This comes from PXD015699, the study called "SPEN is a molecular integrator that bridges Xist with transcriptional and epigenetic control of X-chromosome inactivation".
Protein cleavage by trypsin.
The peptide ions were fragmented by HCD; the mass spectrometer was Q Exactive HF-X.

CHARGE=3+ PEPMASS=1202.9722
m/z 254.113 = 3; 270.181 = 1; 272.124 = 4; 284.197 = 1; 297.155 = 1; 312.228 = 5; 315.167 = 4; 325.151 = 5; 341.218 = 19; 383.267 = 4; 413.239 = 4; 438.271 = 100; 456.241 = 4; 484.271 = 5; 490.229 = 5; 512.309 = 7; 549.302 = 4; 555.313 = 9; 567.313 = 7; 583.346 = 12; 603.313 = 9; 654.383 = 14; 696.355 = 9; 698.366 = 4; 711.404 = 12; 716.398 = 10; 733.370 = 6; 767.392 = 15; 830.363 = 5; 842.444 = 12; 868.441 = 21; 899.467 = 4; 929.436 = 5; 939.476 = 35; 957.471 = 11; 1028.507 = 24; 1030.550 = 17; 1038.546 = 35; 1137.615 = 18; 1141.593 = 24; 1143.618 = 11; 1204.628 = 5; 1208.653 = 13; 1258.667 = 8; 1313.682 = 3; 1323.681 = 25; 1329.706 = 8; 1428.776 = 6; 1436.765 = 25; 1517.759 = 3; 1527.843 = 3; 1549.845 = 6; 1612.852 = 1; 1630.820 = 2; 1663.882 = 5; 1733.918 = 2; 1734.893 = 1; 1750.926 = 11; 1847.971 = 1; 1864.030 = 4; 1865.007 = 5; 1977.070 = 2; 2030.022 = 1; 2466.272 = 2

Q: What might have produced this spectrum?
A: VVLAEAAGMDALPSSAFLLSNLLDAVVATAEEPPPK
Chance of being right: 99%
Close rivals: none found

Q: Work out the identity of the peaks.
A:
254.113: int. AEA-H2O
270.181: int. AVV
272.124: int. AEA
284.197: int. VLA
297.155: int. LSN-H2O
312.228: b3
315.167: int. LSN
341.218: y3
383.267: b4
413.239: int. VLAE
438.271: y4
490.229: int. PSSAF
512.309: b5
549.302: y5-H2O
567.313: y5
583.346: b6
603.313: int. PSSAFL
654.383: b7
696.355: y6
711.404: b8
767.392: y7
842.444: b9
868.441: y8
939.476: y9
957.471: b10
1028.507: b11
1038.546: y10
1137.615: y11
1141.593: b12
1208.653: y12
1323.681: y13
1436.765: y14
1549.845: y15
1630.820: b17
1663.882: y16
1750.926: y17

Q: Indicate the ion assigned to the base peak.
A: Peak at m/z 438.271, assigned y4: the last 4 residues (PPPK), charge 1+.